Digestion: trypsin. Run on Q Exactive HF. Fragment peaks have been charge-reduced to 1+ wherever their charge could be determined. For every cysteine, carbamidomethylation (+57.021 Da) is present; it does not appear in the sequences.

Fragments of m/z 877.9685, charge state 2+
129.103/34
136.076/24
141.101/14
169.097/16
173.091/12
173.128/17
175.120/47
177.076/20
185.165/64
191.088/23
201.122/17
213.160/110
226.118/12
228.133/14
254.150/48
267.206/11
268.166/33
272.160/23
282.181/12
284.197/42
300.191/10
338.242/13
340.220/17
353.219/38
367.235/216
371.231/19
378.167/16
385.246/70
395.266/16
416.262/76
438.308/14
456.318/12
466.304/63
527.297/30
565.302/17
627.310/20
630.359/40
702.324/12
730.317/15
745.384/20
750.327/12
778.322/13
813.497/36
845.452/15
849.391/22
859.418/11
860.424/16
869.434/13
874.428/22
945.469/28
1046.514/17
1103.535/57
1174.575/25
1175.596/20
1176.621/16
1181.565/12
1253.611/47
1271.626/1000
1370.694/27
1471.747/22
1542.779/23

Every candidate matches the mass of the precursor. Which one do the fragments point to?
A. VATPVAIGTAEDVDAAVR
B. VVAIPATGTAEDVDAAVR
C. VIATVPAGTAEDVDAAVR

C, which is VIATVPAGTAEDVDAAVR. b and y ions with a match: 9 for A, 8 for B and 16 for C.

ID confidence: 99%
Marked peaks:
y13 1271.626
b4-18 367.235
b2 213.160
y4 416.262
b4 385.246
a2 185.165
b5-18 466.304
y11 1103.535
internal ATV-18 254.150
y1 175.120
y13-18 1253.611
b3 284.197
y6 630.359
internal VPA 268.166
y9 945.469
y14 1370.694
y12 1174.575
internal ATV 272.160
y16 1542.779
y8 874.428
y15 1471.747
y13-18^2+ 627.310
y7 745.384
y10 1046.514
internal TV 201.122
internal TV-28 173.128
internal PA 169.097
internal PA-28 141.101
internal AT 173.091
internal PAG 226.118